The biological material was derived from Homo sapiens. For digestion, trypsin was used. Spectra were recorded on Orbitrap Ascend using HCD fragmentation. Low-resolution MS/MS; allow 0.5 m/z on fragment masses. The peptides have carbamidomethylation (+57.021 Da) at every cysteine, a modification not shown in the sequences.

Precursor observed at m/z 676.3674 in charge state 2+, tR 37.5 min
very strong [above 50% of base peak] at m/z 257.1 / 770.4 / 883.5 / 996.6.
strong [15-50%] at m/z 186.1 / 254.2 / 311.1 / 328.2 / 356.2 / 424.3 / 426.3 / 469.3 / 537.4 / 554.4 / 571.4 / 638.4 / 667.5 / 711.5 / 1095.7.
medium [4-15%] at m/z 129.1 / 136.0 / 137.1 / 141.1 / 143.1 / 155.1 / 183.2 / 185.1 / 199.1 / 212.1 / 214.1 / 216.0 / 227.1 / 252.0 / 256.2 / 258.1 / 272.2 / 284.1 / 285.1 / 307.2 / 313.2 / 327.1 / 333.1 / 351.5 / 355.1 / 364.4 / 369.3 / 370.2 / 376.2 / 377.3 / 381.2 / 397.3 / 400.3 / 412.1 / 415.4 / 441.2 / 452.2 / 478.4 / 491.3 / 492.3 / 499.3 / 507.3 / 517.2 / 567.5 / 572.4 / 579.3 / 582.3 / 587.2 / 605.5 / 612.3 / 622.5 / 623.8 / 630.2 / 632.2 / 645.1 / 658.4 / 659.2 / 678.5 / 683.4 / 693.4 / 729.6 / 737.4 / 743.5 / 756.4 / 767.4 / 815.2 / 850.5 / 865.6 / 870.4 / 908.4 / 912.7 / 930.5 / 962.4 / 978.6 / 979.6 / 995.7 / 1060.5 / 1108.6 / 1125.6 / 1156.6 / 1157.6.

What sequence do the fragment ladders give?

Since the precursor at m/z 676.3674 has charge 2+, its neutral mass is 1350.720 Da.

Reading from the C-terminal end, the y series starts at water plus a proton (19.018):
y 155.1: +136.1 = an open gap
y 254.2: +99.1 = V
y 369.3: +115.1 = D
y 426.3: +57.0 = G
y 554.4: +128.1 = K/Q
y 683.4: +129.0 = E
y 770.4: +87.0 = S
y 883.5: +113.1 = L/I
y 996.6: +113.1 = L/I
y 1095.7: +99.1 = V
Subtract the last y ion from the whole peptide (MH+): 256.0 = perhaps K/Q + K/Q

b ladder as read from the N-terminus, with a proton (1.007) as the base:
b2 143.1: +142.1 = perhaps A + A
b3 257.1: +114.0 = N
b4 356.2: +99.1 = V
b5 469.3: +113.1 = L/I

Sequence with mass gaps: <142.1>NVLLSE(K/Q)GDV<136.1>. I and L are not distinguished.

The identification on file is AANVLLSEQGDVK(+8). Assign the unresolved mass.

142.1 = AA (calculated 142.074)
136.1 = K(+8) (calculated 136.109)
Its calculated mass is 1350.723 Da, and the precursor gives 1350.720.

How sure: firm, 99%
Annotated peaks: y8 (883.5), y9 (996.6), y7 (770.4), b3 (257.1), a4 (328.2), b4 (356.2), y4 (426.3), prec-H2O²⁺ (667.5), y5 (554.4), y10 (1095.7), b5 (469.3), y5-NH3 (537.4), y2 (254.2), y1 (155.1), y6 (683.4), y9-NH3 (979.6), b2 (143.1), y9-H2O (978.6), y11²⁺ (605.5), y3 (369.3), a5 (441.2)